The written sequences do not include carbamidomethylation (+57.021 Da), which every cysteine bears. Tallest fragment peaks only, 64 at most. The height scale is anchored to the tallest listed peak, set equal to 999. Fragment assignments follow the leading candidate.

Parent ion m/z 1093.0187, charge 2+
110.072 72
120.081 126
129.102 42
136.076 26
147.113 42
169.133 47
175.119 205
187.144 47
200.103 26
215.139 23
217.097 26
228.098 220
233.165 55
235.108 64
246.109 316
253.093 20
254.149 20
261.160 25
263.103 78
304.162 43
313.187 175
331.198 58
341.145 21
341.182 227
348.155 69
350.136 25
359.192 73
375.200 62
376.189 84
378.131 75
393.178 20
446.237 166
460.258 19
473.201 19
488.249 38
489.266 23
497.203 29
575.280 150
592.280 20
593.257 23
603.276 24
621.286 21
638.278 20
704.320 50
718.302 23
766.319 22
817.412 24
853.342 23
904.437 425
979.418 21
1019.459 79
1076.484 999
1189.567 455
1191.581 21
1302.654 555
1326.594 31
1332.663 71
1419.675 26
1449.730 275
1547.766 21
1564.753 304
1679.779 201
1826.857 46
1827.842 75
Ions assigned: 175.12 = y1 | 304.16 = y2 | 375.20 = y3 | 446.24 = y4 | 575.28 = y5 | 704.32 = y6 | 817.41 = y7 | 904.44 = y8 | 1019.46 = y9 | 1076.48 = y10 | 1189.57 = y11 | 1302.65 = y12 | 1449.73 = y13 | 1564.75 = y14 | 1679.78 = y15 | 1826.86 = y16 | 246.11 = b3 | 359.19 = b4 | 621.29 = b6 | 228.10 = b3-18 | 341.18 = b4-18 | 488.25 = b5-18 | 603.28 = b6-18 | 718.30 = b7-18 | 331.20 = a4 | 187.14 = int. TI-28 | 215.14 = int. TI | 233.17 = int. IF-28 | 235.11 = int. FD-28 | 261.16 = int. IF | 263.10 = int. FD | 376.19 = int. IFD | 378.13 = int. FDN[Deamidated] | 120.08 = immonium F
Call: SGTIFDN[Deamidated]FLIGDSIEEAAER
Conf.: 99%
Elemental formula: C95H145N23O36 | Mass error: +0.3 ppm | Share of listed intensity explained: 84% | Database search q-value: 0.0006 | Protein's organism: Spodoptera frugiperda | Observed mass: 2184.023 Da | Order not shown by the fragments: S1-T3

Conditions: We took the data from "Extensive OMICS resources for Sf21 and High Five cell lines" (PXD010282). The study's record names Spodoptera frugiperda and Trichoplusia ni. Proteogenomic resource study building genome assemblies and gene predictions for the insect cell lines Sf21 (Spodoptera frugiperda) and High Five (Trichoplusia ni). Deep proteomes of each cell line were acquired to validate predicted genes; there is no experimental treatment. Experimental condition: strain: Sf21; material: cells; extract: tryptic peptides, high pH reversed-phase prefractionated; method: MaxQuant Andromeda peak list, HCD FTMS. The proteins were cleaved with trypsin. Note that fragments of known charge are reported as if singly charged.